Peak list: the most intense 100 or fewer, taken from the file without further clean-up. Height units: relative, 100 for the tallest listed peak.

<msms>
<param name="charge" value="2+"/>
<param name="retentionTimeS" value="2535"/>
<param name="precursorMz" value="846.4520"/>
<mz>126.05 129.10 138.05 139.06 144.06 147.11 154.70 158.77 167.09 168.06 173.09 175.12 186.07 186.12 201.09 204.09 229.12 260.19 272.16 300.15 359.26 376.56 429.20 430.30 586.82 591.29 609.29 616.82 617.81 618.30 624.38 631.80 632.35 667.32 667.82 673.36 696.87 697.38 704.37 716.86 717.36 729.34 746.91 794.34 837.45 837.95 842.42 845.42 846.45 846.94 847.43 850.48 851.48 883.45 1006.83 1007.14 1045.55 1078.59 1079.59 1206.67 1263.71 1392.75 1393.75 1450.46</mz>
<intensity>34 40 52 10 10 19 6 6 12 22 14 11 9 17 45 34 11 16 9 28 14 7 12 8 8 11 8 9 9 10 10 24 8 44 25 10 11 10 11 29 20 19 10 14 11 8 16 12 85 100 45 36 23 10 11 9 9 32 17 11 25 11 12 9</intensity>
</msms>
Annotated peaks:
- 147.11: y(1)
- 260.19: y(2)
- 359.26: y(3)
- 430.30: y(4)
- 624.38: y(5)
- 850.48: y(7)
- 1078.59: y(9)
- 1206.67: y(10)
- 1263.71: y(11)
- 632.35: y(11)++
- 1392.75: y(12)
- 696.87: y(12)++
- 201.09: b(2)
- 300.15: b(3)
- 429.20: b(4)
- 729.34: b(7)
- 842.42: b(8)
- 631.80: b(11)++
- 667.32: b(12)++
- 716.86: b(13)++
- 129.10: y(1)-H2O
- 173.09: a(2)
- 272.16: a(3)
- 837.45: parent-H2O++
- 846.45: parent++
- 186.12: internal-GK
- 229.12: internal-EV
- 591.29: internal-PEH[+57.0215]AV
- 704.37: internal-PEH[+57.0215]AVL
- 667.82: b(12)++ isotope
- 697.38: y(12)++ isotope
- 717.36: b(13)++ isotope
- 837.95: parent-H2O++ isotope
- 851.48: y(7) isotope
- 1079.59: y(9) isotope
- 1393.75: y(12) isotope
Ranking:
1) AEVEGKDLPEH[+57.0215]AVLK, 75%
Neutral mass: 1690.889 Da

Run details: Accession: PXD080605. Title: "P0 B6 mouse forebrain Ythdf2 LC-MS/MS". The biological material was derived from Mus musculus. Sample details: strain: C57BL/6; material: forebrain; time: postnatal day 0; genotype: Mettl14 conditional knockout (Nestin-Cre); treatment: Ythdf2 antibody pull-down; extract: co-immunoprecipitation, in-gel digest. The protease used was trypsin. How were the spectra acquired? On Q Exactive Plus, using HCD.